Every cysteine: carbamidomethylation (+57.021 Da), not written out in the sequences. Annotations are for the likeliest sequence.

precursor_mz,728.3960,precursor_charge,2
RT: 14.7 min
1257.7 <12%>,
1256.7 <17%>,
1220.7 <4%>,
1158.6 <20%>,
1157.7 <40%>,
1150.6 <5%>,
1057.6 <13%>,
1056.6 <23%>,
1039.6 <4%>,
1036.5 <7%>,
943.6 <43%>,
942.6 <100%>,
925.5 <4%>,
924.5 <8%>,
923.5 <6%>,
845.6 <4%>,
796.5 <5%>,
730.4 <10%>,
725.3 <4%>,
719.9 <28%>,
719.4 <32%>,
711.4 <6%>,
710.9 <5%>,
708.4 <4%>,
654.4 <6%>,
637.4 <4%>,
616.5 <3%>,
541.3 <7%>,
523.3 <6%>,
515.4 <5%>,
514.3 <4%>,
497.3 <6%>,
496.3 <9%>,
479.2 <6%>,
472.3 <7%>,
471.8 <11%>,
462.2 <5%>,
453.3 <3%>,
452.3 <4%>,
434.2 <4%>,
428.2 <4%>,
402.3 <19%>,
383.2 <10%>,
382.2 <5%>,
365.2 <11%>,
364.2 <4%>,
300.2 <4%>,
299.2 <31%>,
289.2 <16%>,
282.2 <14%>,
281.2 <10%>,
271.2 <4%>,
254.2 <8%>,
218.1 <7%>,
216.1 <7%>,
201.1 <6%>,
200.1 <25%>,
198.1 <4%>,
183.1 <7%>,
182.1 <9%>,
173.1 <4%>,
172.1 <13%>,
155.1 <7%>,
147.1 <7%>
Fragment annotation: [(147.1, "y1"), (172.1, "a2"), (182.1, "b2-H2O"), (200.1, "b2"), (218.1, "y2"), (281.2, "b3-H2O"), (282.2, "b3-NH3"), (289.2, "y3"), (299.2, "b3"), (382.2, "b4-H2O"), (383.2, "b4-NH3"), (402.3, "y4"), (471.8, "y9^2"), (496.3, "b5-H2O"), (514.3, "b5"), (515.4, "y5"), (616.5, "y6"), (708.4, "b7-H2O"), (719.4, "prec-H2O^2"), (730.4, "y7"), (845.6, "y8"), (923.5, "b9-H2O"), (942.6, "y9"), (943.6, "y9 isotope"), (1036.5, "b10-H2O"), (1039.6, "y10-NH3"), (1056.6, "y10"), (1057.6, "y10 isotope"), (1150.6, "b11-NH3"), (1157.7, "y11"), (1158.6, "y11 isotope"), (1220.7, "b12-H2O"), (1256.7, "y12"), (1257.7, "y12 isotope")]
Rank 1: QAVTNPDNTIIAAK [0.99]
Molecular formula: C62H106N18O22
Calculated monoisotopic mass: 1454.7729 Da
Intensity explained: 74%
Cleavages seen: 12 of 13
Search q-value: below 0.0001
Source protein: Chaperone protein DnaK (dnaK, A9A135)
Location: 61-74
Taxon: Nitrosopumilus maritimus
Neutral mass: 1454.777 Da
Order taken from the database: Q1-A2

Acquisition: Sample species: Nitrosopumilus maritimus SCM1. Experimental condition: strain: SCM1; material: whole cells; medium: trace metal clean medium with 1 mM ammonia. The enzyme used for digestion was trypsin. Mass spectrometer used: Orbitrap Fusion. Fragments were measured at unit resolution, so match them within 0.5 m/z.